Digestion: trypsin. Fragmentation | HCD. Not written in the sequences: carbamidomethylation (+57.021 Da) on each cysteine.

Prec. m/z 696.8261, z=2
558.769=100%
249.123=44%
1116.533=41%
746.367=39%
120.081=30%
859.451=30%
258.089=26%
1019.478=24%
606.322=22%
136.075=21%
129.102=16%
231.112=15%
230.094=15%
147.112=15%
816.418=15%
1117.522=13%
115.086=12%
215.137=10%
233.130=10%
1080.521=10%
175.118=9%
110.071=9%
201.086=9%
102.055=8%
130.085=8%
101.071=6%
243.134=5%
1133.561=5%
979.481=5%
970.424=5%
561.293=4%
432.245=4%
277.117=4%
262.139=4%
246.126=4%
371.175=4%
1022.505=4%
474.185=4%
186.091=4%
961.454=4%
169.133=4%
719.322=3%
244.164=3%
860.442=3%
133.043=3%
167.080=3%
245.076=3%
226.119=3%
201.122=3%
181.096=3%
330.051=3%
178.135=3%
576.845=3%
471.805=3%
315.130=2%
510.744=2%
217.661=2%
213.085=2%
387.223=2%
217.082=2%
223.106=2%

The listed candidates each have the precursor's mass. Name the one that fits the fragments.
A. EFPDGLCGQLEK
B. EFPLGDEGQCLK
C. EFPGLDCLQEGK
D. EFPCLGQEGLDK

It's D: EFPCLGQEGLDK.

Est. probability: 99%
Assigned peaks:
- Q immonium, 101.071
- a(1), 102.055
- F immonium, 120.081
- y(1)-H2O, 129.102
- y(1)-NH3, 130.085
- C(cam) immonium, 133.043
- y(1), 147.112
- PC-CO internal, 230.094
- a(2), 249.123
- PC internal, 258.089
- y(2), 262.139
- b(2), 277.117
- GQE internal, 315.130
- PCL internal, 371.175
- y(4), 432.245
- y(10)++, 558.769
- y(5), 561.293
- y(7), 746.367
- y(8), 859.451
- y(9), 1019.478
- y(10), 1116.533